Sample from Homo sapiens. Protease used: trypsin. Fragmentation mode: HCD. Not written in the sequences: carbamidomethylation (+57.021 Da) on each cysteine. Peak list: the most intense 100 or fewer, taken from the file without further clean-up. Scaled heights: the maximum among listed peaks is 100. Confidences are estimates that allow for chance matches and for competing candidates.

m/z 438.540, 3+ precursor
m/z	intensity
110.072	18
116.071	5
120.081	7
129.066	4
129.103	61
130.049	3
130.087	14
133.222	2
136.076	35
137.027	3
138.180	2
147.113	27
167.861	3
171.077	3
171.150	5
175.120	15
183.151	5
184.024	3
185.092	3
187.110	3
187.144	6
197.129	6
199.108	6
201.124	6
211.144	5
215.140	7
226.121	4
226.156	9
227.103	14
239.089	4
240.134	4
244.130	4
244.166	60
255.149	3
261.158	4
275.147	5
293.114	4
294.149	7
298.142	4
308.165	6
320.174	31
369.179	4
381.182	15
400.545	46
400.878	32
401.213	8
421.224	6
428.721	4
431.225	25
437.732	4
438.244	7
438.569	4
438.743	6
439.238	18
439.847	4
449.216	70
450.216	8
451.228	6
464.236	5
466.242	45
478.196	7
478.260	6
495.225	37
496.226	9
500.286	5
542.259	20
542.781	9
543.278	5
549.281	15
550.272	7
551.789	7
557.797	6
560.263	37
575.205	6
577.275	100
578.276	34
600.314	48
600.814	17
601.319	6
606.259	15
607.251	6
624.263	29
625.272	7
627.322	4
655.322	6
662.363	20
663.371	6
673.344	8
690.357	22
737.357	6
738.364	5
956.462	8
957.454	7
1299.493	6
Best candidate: RYEQLENSM[Oxidation]K
Estimated probability: 0.90
Modified residues: oxidation on M9
Backbone bonds with an ion: 8 of 9
From protein: BMP/retinoic acid-inducible neural-specific protein 3 (BRINP3, Q76B58)
Position in protein: 354-363
Protein's organism: Homo sapiens
Neutral mass: 1312.598 Da
Residues whose order the peaks leave open: R1-Y2
Peak identities:
147.113	y1
294.149	y2
381.182	y3
495.225	y4
624.263	y5
737.357	y6
369.179	y6++
320.174	b2
449.216	b3
577.275	b4
690.357	b5
129.103	y1-H2O
130.087	y1-NH3
431.225	y4-CH4SO
478.196	y4-NH3
606.259	y5-H2O
421.224	a3
549.281	a4
662.363	a5
136.076	immonium Y
450.216	b3 isotope
496.226	y4 isotope
578.276	b4 isotope
625.272	y5 isotope
663.371	a5 isotope
738.364	y6 isotope